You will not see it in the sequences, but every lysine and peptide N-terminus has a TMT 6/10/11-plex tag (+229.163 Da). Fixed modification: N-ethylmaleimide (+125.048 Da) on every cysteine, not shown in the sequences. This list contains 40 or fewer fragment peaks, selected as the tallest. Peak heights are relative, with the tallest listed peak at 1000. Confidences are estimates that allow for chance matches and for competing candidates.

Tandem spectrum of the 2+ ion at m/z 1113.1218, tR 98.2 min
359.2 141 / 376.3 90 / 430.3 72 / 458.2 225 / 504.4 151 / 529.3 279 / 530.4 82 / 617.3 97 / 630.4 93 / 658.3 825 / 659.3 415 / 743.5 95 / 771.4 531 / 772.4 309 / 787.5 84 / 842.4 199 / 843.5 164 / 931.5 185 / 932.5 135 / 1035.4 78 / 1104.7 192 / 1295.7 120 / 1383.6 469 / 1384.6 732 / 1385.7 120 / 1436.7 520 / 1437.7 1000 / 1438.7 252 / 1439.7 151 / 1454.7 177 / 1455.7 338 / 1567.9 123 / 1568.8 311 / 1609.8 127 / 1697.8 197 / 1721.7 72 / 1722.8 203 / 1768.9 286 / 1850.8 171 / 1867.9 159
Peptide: EVAELAE[-18.0106]CIGSGLIQK, 85%
Modifications: dehydration on E7; Elemental formula: C93[13C]8H167N21[15N]2O30S; Calculated mass: 2224.2179 Da; Precursor mass error: +5.0 ppm; Share of listed intensity explained: 59%; Bond coverage: 11 of 15; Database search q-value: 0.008; Protein's organism: Mus musculus; Precursor neutral mass: 2224.229 Da; Order not fixed by the main ion series: E7-I9, G10-S11, G12-L13
Ion assignments:
359.2,b1
376.3,y1
430.3,a2
458.2,b2
504.4,y2
529.3,b3
530.4,b3 M+1
617.3,y3
630.4,a4
658.3,b4
659.3,b4 M+1
743.5,a5
771.4,b5
772.4,b5 M+1
787.5,y5
842.4,b6
931.5,y7
932.5,y7 M+1
1383.6,y10
1437.7,y11-NH3
1454.7,y11
1567.9,y12
1721.7,b14

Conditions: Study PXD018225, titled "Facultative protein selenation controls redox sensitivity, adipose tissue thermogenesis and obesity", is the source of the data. The material is from Mus musculus. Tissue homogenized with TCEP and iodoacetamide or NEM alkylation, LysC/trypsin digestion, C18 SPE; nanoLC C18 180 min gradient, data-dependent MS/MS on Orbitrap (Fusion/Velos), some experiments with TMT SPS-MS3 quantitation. The enzyme used for digestion was trypsin. The mass spectrometer used was LTQ Orbitrap Velos, with CID as the fragmentation method. MS2 resolution: low (0.5 m/z tolerance).